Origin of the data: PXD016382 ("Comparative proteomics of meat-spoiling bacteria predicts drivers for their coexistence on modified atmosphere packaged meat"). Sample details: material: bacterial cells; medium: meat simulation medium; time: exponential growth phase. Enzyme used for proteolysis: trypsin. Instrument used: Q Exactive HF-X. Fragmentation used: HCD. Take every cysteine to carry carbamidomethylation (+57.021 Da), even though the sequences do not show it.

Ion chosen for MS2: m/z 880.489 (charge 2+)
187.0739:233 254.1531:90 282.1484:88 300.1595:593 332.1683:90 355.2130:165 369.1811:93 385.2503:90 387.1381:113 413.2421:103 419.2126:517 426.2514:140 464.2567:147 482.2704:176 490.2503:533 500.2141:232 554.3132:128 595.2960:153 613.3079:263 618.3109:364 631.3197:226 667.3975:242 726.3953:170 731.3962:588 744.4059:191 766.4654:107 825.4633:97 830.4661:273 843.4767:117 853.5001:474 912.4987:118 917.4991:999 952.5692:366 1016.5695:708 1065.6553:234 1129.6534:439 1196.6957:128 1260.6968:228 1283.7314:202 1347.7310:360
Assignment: EGLLSMLVSVLQAPM(ox)R [0.99]
Elemental formula: C76H134N20O23S2; Theoretical neutral mass: 1758.9372 Da; Matched intensity: 92%; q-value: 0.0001; Protein match: Large ribosomal subunit protein uL10 (rplJ, A0A1D2L463); Taxon: Brochothrix thermosphacta; Measured neutral mass: 1758.963 Da; Order not shown by the fragments: E1-G2, P14-R16
Ions assigned:
419.21	y3
490.25	y4
618.31	y5
731.40	y6
830.47	y7
917.50	y8
1016.57	y9
1129.65	y10
1260.70	y11
1347.73	y12
187.07	b2
300.16	b3
413.24	b4
631.32	b6
744.41	b7
843.48	b8
355.21	y3-CH4SO
426.25	y4-CH4SO
554.31	y5-CH4SO
667.40	y6-CH4SO
766.47	y7-CH4SO
853.50	y8-CH4SO
952.57	y9-CH4SO
1065.66	y10-CH4SO
1196.70	y11-CH4SO
1283.73	y12-CH4SO
282.15	b3-H2O
482.27	b5-H2O
613.31	b6-H2O
726.40	b7-H2O
825.46	b8-H2O
912.50	b9-H2O
385.25	a4
332.17	internal-LSM